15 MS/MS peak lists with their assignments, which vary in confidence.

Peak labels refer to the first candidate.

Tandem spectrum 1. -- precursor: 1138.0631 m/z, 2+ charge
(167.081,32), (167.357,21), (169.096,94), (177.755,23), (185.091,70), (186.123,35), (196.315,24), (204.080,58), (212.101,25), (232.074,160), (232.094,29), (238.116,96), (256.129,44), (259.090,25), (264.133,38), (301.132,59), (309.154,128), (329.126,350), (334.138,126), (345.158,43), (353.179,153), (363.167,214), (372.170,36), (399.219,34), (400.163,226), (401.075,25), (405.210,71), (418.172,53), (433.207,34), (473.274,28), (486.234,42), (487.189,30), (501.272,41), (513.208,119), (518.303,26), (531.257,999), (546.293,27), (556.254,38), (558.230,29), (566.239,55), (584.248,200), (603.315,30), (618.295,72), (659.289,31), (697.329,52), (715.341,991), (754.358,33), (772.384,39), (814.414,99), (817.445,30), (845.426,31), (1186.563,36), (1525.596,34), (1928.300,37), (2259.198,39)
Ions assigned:
m/z 363.167: y3
m/z 531.257: y5
m/z 618.295: y6
m/z 715.341: y7
m/z 814.414: y8
m/z 334.138: b3
m/z 433.207: b4
m/z 546.293: b5
m/z 603.315: b6
m/z 845.426: b8
m/z 345.158: y3-H2O
m/z 697.329: y7-H2O
m/z 1186.563: b11-H2O
m/z 405.210: a4
m/z 817.445: a8
m/z 167.081: internal PS-H2O
m/z 169.096: internal PA
m/z 185.091: internal PS
m/z 204.080: internal AC(+57.02)-CO
m/z 232.074: internal AC(+57.02)
m/z 238.116: internal SPA-H2O
m/z 256.129: internal SPA
m/z 259.090: internal EE
m/z 329.126: internal PAC(+57.02)
m/z 353.179: internal PSPA
m/z 400.163: internal PAC(+57.02)A
m/z 513.208: internal PSPAC(+57.02)
m/z 584.248: internal PSPAC(+57.02)A
Ranking:
1) FADVLGLEEETLGSVPSPAC(+57.02)AL: 90%
Modifications: carbamidomethylation on C20; Mass error: +1.2 ppm; Intensity explained: 81%; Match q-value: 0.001

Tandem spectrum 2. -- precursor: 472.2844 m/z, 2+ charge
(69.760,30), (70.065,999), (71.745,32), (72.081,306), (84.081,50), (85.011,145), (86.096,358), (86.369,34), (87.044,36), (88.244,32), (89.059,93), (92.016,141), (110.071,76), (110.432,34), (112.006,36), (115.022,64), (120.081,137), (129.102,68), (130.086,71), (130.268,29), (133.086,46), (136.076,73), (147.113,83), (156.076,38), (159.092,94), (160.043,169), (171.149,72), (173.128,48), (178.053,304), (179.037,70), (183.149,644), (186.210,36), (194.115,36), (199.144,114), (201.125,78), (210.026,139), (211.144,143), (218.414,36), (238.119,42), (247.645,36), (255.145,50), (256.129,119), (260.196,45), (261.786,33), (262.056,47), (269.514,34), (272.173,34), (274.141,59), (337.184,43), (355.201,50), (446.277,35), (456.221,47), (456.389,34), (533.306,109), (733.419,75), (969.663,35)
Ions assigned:
m/z 147.113: y1
m/z 260.196: y2
m/z 446.277: y3
m/z 533.306: y4
m/z 733.419: y6
m/z 211.144: b2
m/z 129.102: y1-H2O
m/z 130.086: y1-NH3
m/z 183.149: a2
m/z 173.128: internal TV-CO
m/z 201.125: internal TV
m/z 70.065: imm. P
m/z 72.081: imm. V
m/z 84.081: imm. K-NH3
m/z 86.096: imm. L/I
m/z 159.092: imm. W
Ranking:
1) PITVSWLK: 70%
2) none of these: 30%

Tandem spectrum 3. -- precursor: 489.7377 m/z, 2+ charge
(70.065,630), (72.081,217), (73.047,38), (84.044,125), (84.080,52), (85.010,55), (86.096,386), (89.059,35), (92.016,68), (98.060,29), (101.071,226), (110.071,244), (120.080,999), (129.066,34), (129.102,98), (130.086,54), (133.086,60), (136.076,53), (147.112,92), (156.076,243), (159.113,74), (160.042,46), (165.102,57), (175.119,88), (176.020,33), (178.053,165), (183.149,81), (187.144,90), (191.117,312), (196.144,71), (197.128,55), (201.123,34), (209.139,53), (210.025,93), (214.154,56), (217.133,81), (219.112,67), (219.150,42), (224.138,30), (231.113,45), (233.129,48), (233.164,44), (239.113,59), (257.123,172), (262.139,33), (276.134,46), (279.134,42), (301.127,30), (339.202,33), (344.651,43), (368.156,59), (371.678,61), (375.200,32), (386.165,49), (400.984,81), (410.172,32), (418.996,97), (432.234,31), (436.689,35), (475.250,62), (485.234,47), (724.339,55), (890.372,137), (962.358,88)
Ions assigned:
m/z 156.076: y1
m/z 257.123: y2
m/z 386.165: y3
m/z 485.234: y4
m/z 219.112: b2
m/z 239.113: y2-H2O
m/z 368.156: y3-H2O
m/z 371.678: y6-H2O²⁺
m/z 191.117: a2
m/z 375.200: internal QFV
m/z 72.081: imm. V
m/z 84.044: imm. E-H2O
m/z 101.071: imm. Q
m/z 110.071: imm. H
m/z 120.080: imm. F
Ranking:
1) AFQFVETH: 75%
2) none of these: 25%

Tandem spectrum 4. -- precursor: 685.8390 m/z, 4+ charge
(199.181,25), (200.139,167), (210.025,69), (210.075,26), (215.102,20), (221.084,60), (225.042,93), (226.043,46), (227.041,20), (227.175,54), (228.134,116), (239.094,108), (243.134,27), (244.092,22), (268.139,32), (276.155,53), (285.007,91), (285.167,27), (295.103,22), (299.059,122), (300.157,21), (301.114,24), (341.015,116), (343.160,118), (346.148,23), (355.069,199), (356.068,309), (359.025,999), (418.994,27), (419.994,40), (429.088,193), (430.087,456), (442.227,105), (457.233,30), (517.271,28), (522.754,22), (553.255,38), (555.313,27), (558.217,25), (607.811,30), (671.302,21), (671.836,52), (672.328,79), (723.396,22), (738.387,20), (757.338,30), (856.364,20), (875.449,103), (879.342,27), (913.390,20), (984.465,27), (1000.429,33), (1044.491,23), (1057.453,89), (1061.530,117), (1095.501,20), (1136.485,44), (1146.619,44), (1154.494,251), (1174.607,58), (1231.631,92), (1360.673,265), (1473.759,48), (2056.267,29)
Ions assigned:
m/z 276.155: y2
m/z 553.255: y4
m/z 856.364: y7
m/z 913.390: y8
m/z 1000.429: y9
m/z 1057.453: y10
m/z 1154.494: y11
m/z 285.167: b2
m/z 875.449: b8
m/z 1061.530: b9
m/z 1174.607: b10
m/z 1231.631: b11
m/z 1360.673: b12
m/z 1473.759: b13
m/z 1136.485: y11-H2O
m/z 268.139: b2-NH3
m/z 1044.491: b9-NH3
m/z 522.754: b9-NH3²⁺
m/z 607.811: b11-NH3²⁺
m/z 671.836: b12-H2O²⁺
m/z 672.328: b12-NH3²⁺
m/z 1146.619: a10
m/z 300.157: internal GLE
Ranking:
1) QRPGHGLEWIGEILPGSGSTN(+0.98)YNEK: 70%
2) QRPGHGLEWIGEILPGSGSTNYN(+0.98)EK: 25%
The doubt is over which residue is modified.

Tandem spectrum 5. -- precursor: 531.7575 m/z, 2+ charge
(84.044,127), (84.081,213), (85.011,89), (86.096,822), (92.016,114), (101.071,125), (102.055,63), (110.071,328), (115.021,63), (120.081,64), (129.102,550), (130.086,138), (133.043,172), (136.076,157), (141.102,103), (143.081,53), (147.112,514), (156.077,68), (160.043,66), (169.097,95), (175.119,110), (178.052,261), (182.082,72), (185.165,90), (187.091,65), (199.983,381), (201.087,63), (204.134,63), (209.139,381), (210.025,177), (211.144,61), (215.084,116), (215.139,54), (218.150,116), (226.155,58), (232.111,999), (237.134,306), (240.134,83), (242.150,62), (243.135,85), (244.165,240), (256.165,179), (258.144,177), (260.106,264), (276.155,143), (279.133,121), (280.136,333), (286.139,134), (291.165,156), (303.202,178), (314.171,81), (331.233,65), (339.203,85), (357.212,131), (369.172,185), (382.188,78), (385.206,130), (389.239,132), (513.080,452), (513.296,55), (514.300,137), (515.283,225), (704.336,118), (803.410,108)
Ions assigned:
m/z 147.112: y1
m/z 244.165: y2
m/z 704.336: y7
m/z 803.410: y8
m/z 260.106: b2
m/z 129.102: y1-H2O
m/z 130.086: y1-NH3
m/z 226.155: y2-H2O
m/z 133.043: a1
m/z 232.111: a2
m/z 256.165: internal VVG
m/z 84.044: imm. Q-NH3
m/z 84.081: imm. K-NH3
m/z 101.071: imm. Q
Ranking:
1) C(+57.02)VVGSQGMPK: 65%
2) none of these: 35%

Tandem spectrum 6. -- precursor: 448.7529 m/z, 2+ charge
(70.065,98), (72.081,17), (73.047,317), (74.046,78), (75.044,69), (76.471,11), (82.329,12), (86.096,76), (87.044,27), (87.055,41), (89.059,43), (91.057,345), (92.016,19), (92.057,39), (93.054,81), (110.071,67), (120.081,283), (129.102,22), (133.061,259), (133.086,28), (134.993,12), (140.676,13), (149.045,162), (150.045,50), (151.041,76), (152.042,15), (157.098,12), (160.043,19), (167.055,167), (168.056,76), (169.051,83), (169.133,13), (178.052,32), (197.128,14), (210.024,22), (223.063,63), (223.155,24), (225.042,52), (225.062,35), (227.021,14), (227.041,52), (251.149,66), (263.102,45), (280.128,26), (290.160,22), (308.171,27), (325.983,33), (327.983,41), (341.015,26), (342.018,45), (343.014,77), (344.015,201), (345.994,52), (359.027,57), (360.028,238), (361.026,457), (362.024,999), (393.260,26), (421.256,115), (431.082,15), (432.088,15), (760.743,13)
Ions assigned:
m/z 133.061: y1
m/z 280.128: y2
m/z 251.149: b2
m/z 308.171: b3
m/z 421.256: b4
m/z 263.102: y2-NH3
m/z 290.160: b3-H2O
m/z 223.155: a2
m/z 393.260: a4
m/z 70.065: imm. P
m/z 72.081: imm. V
m/z 86.096: imm. L/I
m/z 87.055: imm. N
m/z 110.071: imm. H
m/z 120.081: imm. F
Ranking:
1) HLGLPVFN: 65%
2) none of these: 35%

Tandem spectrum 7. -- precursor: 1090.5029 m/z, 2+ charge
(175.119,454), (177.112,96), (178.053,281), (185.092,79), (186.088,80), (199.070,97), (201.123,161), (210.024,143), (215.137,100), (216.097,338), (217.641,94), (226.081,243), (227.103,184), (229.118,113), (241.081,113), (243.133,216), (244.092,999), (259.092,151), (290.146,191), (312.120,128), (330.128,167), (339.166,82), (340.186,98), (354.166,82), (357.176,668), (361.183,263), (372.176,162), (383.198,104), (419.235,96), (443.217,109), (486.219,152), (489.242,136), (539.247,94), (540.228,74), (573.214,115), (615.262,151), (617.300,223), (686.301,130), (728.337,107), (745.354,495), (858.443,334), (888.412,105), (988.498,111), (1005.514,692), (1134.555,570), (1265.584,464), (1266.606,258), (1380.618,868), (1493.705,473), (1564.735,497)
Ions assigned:
m/z 175.119: y1
m/z 290.146: y2
m/z 361.183: y3
m/z 489.242: y4
m/z 617.300: y5
m/z 745.354: y6
m/z 858.443: y7
m/z 1005.514: y8
m/z 1134.555: y9
m/z 1265.584: y10
m/z 1380.618: y11
m/z 1493.705: y12
m/z 1564.735: y13
m/z 244.092: b2
m/z 357.176: b3
m/z 486.219: b4
m/z 615.262: b5
m/z 686.301: b6
m/z 728.337: y6-NH3
m/z 226.081: b2-H2O
m/z 339.166: b3-H2O
m/z 216.097: a2
m/z 201.123: internal LD-CO
m/z 215.137: internal EI-CO
m/z 229.118: internal LD
m/z 241.081: internal EE-H2O
m/z 243.133: internal EI
m/z 259.092: internal EE
m/z 312.120: internal EEA-H2O
m/z 330.128: internal EEA
m/z 354.166: internal EIE-H2O
m/z 372.176: internal EIE
Ranking:
1) NEIEEALDMEFLQQQADR at M+1: 99%
Modifications: none; Intensity explained: 82%; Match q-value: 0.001

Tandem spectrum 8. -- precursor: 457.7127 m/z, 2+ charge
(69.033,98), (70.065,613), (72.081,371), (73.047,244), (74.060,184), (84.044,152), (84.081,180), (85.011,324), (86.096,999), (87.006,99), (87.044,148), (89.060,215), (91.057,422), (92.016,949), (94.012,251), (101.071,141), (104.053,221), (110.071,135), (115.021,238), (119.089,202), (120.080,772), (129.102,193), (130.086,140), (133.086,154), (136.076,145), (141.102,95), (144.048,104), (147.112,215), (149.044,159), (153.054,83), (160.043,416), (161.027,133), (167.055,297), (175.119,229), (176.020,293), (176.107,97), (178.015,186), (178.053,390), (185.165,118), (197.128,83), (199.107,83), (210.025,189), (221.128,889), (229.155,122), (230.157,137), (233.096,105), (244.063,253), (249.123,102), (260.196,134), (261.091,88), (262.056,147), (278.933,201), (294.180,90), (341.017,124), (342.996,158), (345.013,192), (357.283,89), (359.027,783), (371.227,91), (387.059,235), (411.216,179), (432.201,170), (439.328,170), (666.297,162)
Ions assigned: none
Ranking: not identified

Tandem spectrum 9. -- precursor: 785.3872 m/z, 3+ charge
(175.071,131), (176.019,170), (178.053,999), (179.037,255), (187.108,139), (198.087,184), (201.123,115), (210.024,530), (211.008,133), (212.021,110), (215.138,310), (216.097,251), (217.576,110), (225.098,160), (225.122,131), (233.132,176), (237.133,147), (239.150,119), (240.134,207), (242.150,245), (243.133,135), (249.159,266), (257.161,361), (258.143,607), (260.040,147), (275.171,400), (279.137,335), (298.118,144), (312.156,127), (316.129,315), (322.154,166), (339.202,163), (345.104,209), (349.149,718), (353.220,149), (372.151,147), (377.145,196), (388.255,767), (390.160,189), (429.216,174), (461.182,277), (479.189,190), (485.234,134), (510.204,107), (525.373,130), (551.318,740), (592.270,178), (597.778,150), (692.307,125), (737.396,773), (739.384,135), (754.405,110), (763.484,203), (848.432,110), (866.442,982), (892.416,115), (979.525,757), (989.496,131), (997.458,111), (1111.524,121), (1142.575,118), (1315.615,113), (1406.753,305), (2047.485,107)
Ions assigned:
m/z 275.171: y2
m/z 388.255: y3
m/z 551.318: y4
m/z 737.396: y5
m/z 866.442: y6
m/z 979.525: y7
m/z 1142.575: y8
m/z 175.071: b2
m/z 390.160: b4
m/z 739.384: b7
m/z 997.458: b10
m/z 1111.524: b11
m/z 257.161: y2-H2O
m/z 258.143: y2-NH3
m/z 848.432: y6-H2O
m/z 372.151: b4-H2O
m/z 485.234: b5-H2O
m/z 597.778: b12-H2O²⁺
m/z 461.182: internal EWY-H2O
m/z 479.189: internal EWY
Ranking:
1) SSQSIVHSNGNTYLEWYLQK: 95%
Modifications: none; Mass error: +2.5 ppm; Intensity explained: 43%; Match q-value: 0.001

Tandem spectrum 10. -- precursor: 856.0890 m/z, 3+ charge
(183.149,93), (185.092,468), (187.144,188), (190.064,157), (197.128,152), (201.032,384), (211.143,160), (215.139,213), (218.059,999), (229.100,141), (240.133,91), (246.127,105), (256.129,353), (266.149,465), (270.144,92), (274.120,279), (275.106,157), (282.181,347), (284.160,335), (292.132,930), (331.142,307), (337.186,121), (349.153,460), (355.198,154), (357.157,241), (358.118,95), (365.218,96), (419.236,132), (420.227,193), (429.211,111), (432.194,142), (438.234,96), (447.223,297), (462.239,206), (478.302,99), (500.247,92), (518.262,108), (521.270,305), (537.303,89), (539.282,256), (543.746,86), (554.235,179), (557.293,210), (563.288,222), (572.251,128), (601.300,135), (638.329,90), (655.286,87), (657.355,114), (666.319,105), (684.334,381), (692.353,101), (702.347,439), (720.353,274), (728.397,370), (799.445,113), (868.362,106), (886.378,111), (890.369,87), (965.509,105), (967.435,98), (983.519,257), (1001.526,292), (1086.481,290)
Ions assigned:
m/z 292.132: y2
m/z 349.153: y3
m/z 462.239: y4
m/z 563.288: y5
m/z 557.293: b6
m/z 720.353: b7
m/z 1001.526: b10
m/z 274.120: y2-H2O
m/z 331.142: y3-H2O
m/z 185.092: b2-H2O
m/z 256.129: b3-H2O
m/z 539.282: b6-H2O
m/z 702.347: b7-H2O
m/z 983.519: b10-H2O
m/z 266.149: internal PSV-H2O
m/z 270.144: internal TAP
m/z 282.181: internal PLA
m/z 284.160: internal PSV
m/z 355.198: internal APSV
m/z 357.157: internal PVC(+57.02)
m/z 447.223: internal PSVY
m/z 478.302: internal PLAPV
m/z 572.251: internal PVC(+57.02)GGT
m/z 638.329: internal PLAPVC(+57.02)
m/z 657.355: internal PSVYPL
Ranking:
1) TTAPSVYPLAPVC(+57.02)GGTTGSSVTLGC(+57.02)L: 90%
Modifications: carbamidomethylation on C13 and carbamidomethylation on C25; Mass error: -0.1 ppm; Intensity explained: 52%; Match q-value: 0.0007

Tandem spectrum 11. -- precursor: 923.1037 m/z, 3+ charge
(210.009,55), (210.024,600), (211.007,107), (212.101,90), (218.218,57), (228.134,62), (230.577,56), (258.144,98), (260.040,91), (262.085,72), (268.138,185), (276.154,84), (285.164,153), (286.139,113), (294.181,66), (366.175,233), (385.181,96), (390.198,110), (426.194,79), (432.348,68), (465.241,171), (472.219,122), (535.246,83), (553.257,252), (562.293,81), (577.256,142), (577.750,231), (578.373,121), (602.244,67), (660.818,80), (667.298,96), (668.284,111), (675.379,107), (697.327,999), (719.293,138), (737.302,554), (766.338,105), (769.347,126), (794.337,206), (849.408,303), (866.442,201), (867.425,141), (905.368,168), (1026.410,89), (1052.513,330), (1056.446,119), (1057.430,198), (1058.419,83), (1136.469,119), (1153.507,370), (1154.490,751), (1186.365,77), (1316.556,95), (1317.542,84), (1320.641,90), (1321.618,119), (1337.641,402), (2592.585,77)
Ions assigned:
m/z 276.154: y2
m/z 390.198: y3
m/z 553.257: y4
m/z 668.284: y5
m/z 769.347: y6
m/z 1057.430: y10
m/z 1154.490: y11
m/z 577.750: y11²⁺
m/z 1317.542: y12
m/z 285.164: b2
m/z 866.442: b8
m/z 1052.513: b9
m/z 1337.641: b12
m/z 258.144: y2-H2O
m/z 535.246: y4-H2O
m/z 1136.469: y11-H2O
m/z 268.138: b2-NH3
m/z 849.408: b8-NH3
m/z 1320.641: b12-NH3
m/z 660.818: b12-NH3²⁺
m/z 286.139: internal IGD
Ranking:
1) QRPGQGLEWIGDIYPGSGSTN(+0.98)YNEK: 90%
Modifications: deamidation on N21; Mass error: +0.3 ppm; Intensity explained: 41%; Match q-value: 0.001

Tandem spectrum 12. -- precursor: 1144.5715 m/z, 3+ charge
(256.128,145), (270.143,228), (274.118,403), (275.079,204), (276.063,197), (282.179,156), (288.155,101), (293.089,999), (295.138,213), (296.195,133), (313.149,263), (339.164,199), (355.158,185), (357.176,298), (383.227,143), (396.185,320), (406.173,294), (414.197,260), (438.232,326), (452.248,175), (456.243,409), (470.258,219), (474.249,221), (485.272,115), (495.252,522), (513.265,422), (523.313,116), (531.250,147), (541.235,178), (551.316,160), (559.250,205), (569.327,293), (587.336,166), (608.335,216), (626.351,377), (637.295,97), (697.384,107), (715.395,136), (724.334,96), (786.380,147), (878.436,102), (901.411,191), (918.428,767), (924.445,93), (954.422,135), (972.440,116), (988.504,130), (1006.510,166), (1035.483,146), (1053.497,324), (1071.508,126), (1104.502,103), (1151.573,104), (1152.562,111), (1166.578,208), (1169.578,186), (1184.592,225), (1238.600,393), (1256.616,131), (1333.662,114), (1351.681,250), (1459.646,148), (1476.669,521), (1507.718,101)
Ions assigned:
m/z 293.089: y2
m/z 406.173: y3
m/z 918.428: y8
m/z 1104.502: y9
m/z 1476.669: y13
m/z 288.155: b3
m/z 474.249: b5
m/z 587.336: b6
m/z 715.395: b7
m/z 1006.510: b10
m/z 1169.578: b11
m/z 1256.616: b12
m/z 275.079: y2-H2O
m/z 276.063: y2-NH3
m/z 901.411: y8-NH3
m/z 1459.646: y13-NH3
m/z 270.143: b3-H2O
m/z 357.176: b4-H2O
m/z 456.243: b5-H2O
m/z 569.327: b6-H2O
m/z 697.384: b7-H2O
m/z 988.504: b10-H2O
m/z 1151.573: b11-H2O
m/z 1152.562: b11-NH3
m/z 1238.600: b12-H2O
m/z 1351.681: b13-H2O
m/z 274.118: internal IC(+57.02)
m/z 295.138: internal PSQ-H2O
m/z 313.149: internal PSQ
m/z 414.197: internal PSQT
m/z 513.265: internal PSQTV
m/z 559.250: internal PSSTW
m/z 626.351: internal PSQTVI
Ranking:
1) TVSSVLQSGFYSLSSLVTVPSSTWPSQTVIC(+57.02)N: 90%
Modifications: carbamidomethylation on C31; Mass error: -1.2 ppm; Intensity explained: 62%; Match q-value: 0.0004

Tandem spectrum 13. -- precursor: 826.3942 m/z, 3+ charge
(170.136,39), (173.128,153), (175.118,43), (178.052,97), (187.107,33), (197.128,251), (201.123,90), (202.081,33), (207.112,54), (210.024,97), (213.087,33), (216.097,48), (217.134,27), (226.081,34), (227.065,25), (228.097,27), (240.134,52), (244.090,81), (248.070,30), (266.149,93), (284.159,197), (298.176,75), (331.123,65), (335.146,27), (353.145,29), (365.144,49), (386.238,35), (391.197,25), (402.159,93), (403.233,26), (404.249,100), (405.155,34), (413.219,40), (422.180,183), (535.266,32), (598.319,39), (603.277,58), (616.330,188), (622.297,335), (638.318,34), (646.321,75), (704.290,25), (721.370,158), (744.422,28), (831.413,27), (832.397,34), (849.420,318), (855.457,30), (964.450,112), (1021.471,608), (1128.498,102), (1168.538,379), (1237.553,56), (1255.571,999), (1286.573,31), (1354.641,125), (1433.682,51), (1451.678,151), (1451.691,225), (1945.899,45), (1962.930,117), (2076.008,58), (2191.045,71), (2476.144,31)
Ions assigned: none
Ranking: no confident match

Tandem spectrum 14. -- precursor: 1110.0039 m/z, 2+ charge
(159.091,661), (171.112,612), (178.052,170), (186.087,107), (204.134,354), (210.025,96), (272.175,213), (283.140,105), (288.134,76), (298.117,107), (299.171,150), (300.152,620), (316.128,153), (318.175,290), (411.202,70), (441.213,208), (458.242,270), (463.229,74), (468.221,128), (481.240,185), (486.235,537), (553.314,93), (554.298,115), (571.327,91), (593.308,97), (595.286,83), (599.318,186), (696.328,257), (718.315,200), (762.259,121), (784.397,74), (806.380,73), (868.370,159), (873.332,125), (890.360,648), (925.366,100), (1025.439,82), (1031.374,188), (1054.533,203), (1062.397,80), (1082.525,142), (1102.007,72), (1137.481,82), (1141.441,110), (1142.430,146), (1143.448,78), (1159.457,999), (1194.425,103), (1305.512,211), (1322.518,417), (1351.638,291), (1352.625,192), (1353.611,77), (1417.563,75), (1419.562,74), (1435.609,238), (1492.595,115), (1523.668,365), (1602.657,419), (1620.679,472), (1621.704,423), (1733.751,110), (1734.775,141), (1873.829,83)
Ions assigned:
m/z 204.134: y2
m/z 318.175: y3
m/z 481.240: y4
m/z 595.286: y5
m/z 696.328: y6
m/z 868.370: y8
m/z 1062.397: y10
m/z 1159.457: y11
m/z 1322.518: y12
m/z 1435.609: y13
m/z 718.315: y13²⁺
m/z 1620.679: y15
m/z 1733.751: y16
m/z 171.112: b2
m/z 300.152: b3
m/z 486.235: b4
m/z 599.318: b5
m/z 784.397: b7
m/z 1351.638: b12
m/z 1523.668: b14
m/z 463.229: y4-H2O
m/z 1141.441: y11-H2O
m/z 1142.430: y11-NH3
m/z 1305.512: y12-NH3
m/z 1602.657: y15-H2O
m/z 468.221: b4-H2O
m/z 186.087: internal GQ
m/z 288.134: internal EW-CO
m/z 298.117: internal EW-H2O
m/z 299.171: internal IGQ
m/z 316.128: internal EW
m/z 159.091: imm. W
Ranking:
1) GLEWIGQIYPGDGDTNYNGK, carrying a sodium ion in place of a proton (+21.982 Da) at an undetermined site: 90%

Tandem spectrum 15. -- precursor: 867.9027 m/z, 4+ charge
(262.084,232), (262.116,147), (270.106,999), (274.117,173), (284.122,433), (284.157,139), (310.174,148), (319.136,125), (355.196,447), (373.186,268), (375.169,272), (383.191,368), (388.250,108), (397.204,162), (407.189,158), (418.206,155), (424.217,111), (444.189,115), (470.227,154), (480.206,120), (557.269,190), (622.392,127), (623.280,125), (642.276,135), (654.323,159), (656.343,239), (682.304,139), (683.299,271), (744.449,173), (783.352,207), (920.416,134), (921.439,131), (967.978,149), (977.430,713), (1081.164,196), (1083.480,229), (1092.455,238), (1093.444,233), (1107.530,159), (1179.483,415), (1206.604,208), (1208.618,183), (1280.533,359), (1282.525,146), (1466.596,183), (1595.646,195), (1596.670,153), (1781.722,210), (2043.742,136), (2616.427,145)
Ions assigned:
m/z 310.174: y2
m/z 424.217: y3
m/z 682.304: y5
m/z 783.352: y6
m/z 920.416: y7
m/z 977.430: y8
m/z 1092.455: y9
m/z 1179.483: y10
m/z 1280.533: y11
m/z 1466.596: y12
m/z 1595.646: y13
m/z 407.189: y3-NH3
m/z 480.206: y8-H2O²⁺
m/z 284.122: b3-H2O
m/z 397.204: b4-H2O
m/z 270.106: internal PGD
m/z 373.186: internal C(+57.02)LV
m/z 375.169: internal LTC(+57.02)
m/z 383.191: internal PGDI
m/z 418.206: internal VGFN
Ranking:
1) DVSLTC(+57.02)LVVGFNPGDISVEWTSN(+0.98)GHTEENYK: 90%
Modifications: carbamidomethylation on C6 and deamidation on N23; Mass error: -0.3 ppm; Intensity explained: 52%; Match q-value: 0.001

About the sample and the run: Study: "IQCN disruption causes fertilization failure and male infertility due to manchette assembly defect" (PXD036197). The material is from Mus musculus. Digestion of the proteins employed trypsin. Analysis was carried out on Q Exactive HF. The software merged each recognised isotope cluster into one peak at charge 1.